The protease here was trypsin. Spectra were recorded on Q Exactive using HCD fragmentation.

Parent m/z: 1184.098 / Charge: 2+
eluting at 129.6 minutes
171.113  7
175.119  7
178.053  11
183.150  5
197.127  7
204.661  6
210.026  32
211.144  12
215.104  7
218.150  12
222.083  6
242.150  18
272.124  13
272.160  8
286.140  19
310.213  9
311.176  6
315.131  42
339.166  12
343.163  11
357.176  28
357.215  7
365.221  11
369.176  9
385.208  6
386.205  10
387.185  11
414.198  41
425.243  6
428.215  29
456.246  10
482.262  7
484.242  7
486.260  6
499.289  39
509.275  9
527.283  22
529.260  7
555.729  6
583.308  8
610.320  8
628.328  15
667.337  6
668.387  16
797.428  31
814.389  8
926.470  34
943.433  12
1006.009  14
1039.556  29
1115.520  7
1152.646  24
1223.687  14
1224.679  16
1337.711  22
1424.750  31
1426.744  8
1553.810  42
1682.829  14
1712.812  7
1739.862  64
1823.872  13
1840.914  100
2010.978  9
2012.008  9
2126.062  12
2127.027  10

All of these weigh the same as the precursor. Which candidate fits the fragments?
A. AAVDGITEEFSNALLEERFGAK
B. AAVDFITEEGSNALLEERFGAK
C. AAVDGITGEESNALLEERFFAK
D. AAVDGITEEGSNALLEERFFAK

AAVDGITGEESNALLEERFFAK, listed as C. Counting the matched b and y ions gives 11 for A, 6 for B, 24 for C and 21 for D.

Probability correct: 99%
Explained peaks: y16 at 1840.91; y15 at 1739.86; y13 at 1553.81; b5 at 414.20; a6 at 499.29; y7 at 926.47; y6 at 797.43; y12 at 1424.75; y8 at 1039.56; b4 at 357.18; y9 at 1152.65; y11 at 1337.71; b6 at 527.28; int. AVD at 286.14; b3 at 242.15; y5 at 668.39; y10+i at 1224.68; b7 at 628.33; y18²⁺ at 1006.01; y10 at 1223.69; y14 at 1682.83; y16-NH3 at 1823.87; int. VDG at 272.12; b10 at 943.43; y2 at 218.15; y19 at 2126.06; b4-H2O at 339.17; int. AVDG at 343.16; y3 at 365.22; int. DGIT at 387.19; a5 at 386.21; y18 at 2010.98; b6-H2O at 509.28; b9 at 814.39; b7-H2O at 610.32; int. GIT at 272.16; int. AV at 171.11; int. VD at 215.10; b8-H2O at 667.34; int. VDGI at 385.21